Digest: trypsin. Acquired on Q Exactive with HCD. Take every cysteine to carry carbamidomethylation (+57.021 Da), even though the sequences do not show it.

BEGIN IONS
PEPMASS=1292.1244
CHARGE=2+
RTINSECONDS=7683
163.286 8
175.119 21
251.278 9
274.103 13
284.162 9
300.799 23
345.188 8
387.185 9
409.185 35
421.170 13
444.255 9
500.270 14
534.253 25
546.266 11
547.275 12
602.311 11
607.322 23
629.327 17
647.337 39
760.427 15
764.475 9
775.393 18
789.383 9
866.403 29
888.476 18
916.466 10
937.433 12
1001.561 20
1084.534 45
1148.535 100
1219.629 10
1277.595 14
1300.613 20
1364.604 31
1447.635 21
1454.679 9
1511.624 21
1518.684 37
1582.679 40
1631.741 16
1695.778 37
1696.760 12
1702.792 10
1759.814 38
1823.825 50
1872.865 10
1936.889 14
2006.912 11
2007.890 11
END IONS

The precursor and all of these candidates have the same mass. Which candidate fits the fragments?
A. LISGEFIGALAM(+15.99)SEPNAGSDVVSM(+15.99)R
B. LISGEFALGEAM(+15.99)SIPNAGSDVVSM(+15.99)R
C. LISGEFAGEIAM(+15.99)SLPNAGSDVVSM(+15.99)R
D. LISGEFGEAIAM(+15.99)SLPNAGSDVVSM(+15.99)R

A, peptide LISGEFIGALAM(+15.99)SEPNAGSDVVSM(+15.99)R. Number of matched b and y ions: 19 for A, 11 for B, 10 for C and 9 for D.

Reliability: firm
Fragment matches:
m/z 1148.54: y11
m/z 1823.83: y18
m/z 1084.53: y11-CH4SO
m/z 1582.68: y15
m/z 647.34: b6
m/z 1759.81: y18-CH4SO
m/z 1518.68: y15-CH4SO
m/z 1695.78: y16
m/z 409.19: y3
m/z 1364.60: y13
m/z 866.40: y8
m/z 607.32: y5
m/z 175.12: y1
m/z 1511.62: y14
m/z 1447.64: y14-CH4SO
m/z 1300.61: y13-CH4SO
m/z 1001.56: b10
m/z 888.48: b9
m/z 629.33: b6-H2O
m/z 760.43: b7
m/z 1277.60: y12
m/z 500.27: b5
m/z 1936.89: y19
m/z 421.17: internal SGEF
m/z 274.10: internal SGE
m/z 937.43: y9
m/z 1702.79: y17-CH4SO
m/z 1219.63: b12
m/z 387.19: internal ISGE
m/z 444.26: y4-CH4SO
m/z 345.19: y3-CH4SO